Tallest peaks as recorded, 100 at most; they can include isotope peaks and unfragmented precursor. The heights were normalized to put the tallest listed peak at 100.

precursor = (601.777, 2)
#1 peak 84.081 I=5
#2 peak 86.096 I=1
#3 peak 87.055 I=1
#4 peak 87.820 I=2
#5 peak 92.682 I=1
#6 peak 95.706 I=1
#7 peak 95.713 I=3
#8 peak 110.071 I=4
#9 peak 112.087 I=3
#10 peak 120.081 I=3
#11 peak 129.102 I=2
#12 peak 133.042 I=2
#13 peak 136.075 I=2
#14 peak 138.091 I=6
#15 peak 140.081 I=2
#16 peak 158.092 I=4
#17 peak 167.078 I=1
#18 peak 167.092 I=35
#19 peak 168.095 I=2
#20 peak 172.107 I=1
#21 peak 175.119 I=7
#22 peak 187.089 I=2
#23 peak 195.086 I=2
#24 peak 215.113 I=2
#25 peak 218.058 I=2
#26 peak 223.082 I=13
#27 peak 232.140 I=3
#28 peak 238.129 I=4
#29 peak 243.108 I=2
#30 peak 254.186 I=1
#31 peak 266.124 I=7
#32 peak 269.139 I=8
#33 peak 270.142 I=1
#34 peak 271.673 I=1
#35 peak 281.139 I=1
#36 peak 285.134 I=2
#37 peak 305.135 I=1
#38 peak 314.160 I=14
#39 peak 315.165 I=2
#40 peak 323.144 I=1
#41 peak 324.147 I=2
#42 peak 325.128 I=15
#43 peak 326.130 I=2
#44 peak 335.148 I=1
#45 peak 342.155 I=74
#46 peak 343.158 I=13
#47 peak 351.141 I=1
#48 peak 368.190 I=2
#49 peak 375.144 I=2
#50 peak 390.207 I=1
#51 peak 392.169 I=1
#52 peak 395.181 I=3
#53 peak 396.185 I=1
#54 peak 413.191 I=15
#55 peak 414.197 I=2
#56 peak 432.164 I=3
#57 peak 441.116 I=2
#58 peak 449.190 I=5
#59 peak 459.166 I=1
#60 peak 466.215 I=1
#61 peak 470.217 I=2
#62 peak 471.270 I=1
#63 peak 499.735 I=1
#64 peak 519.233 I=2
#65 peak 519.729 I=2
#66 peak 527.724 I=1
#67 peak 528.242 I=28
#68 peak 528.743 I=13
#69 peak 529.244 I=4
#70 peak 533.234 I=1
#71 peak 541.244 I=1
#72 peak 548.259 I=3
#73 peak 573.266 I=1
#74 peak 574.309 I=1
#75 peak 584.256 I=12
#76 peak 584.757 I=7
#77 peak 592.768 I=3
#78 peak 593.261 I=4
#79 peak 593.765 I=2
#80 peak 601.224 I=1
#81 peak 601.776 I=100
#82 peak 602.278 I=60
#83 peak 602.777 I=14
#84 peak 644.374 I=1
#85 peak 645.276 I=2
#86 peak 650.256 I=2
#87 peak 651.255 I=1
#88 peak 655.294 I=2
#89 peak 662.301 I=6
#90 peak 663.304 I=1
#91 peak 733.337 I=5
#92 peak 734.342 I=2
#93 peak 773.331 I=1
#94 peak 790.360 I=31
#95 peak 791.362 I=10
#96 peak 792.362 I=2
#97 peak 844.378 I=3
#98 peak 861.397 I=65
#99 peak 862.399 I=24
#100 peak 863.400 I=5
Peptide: FH[Carbamidomethyl]AGANVGC[Carbamidomethyl]GR
Reliability: medium
Other candidates: [Carbamidomethyl]-FHAGANVGC[Carbamidomethyl]GR (very low)
Labelled peaks for the leading candidate:
* 87.06 = imm(N)
* 110.07 = imm(H)
* 112.09 = imm(R-17)
* 120.08 = imm(F)
* 133.04 = imm(C(cam))
* 158.09 = y1-17
* 175.12 = y1
* 215.11 = y2-17
* 218.06 = internal GC[Carbamidomethyl]
* 232.14 = y2
* 238.13 = internal H[Carbamidomethyl]A-28
* 243.11 = internal GAN
* 266.12 = internal H[Carbamidomethyl]A
* 314.16 = a2
* 315.17 = a2 isotope
* 323.14 = y6-17^2
* 324.15 = b2-18
* 342.16 = b2
* 343.16 = b2 isotope
* 375.14 = y3-17
* 392.17 = y3
* 395.18 = b3-18
* 396.19 = b3-18 isotope
* 413.19 = b3
* 414.20 = b3 isotope
* 432.16 = y4-17
* 449.19 = y4
* 470.22 = b4
* 519.73 = y10-17^2
* 528.24 = y10^2
* 528.74 = y10^2 isotope
* 529.24 = y10^2 2nd isotope
* 548.26 = y5
* 592.77 = p-18^2
* 593.26 = p-17^2
* 593.77 = p-17^2 isotope
* 601.78 = p^2
* 602.28 = p^2 isotope
* 602.78 = p^2 2nd isotope
* 645.28 = y6-17
* 655.29 = b6
* 662.30 = y6
* 663.30 = y6 isotope
* 733.34 = y7
* 734.34 = y7 isotope
* 773.33 = y8-17
* 790.36 = y8
* 791.36 = y8 isotope
* 792.36 = y8 2nd isotope
* 861.40 = y9
* 862.40 = y9 isotope
* 863.40 = y9 2nd isotope

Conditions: Sample conditions: method: data-dependent acquisition. enzyme=trypsin. The experiment used HCD for fragmentation.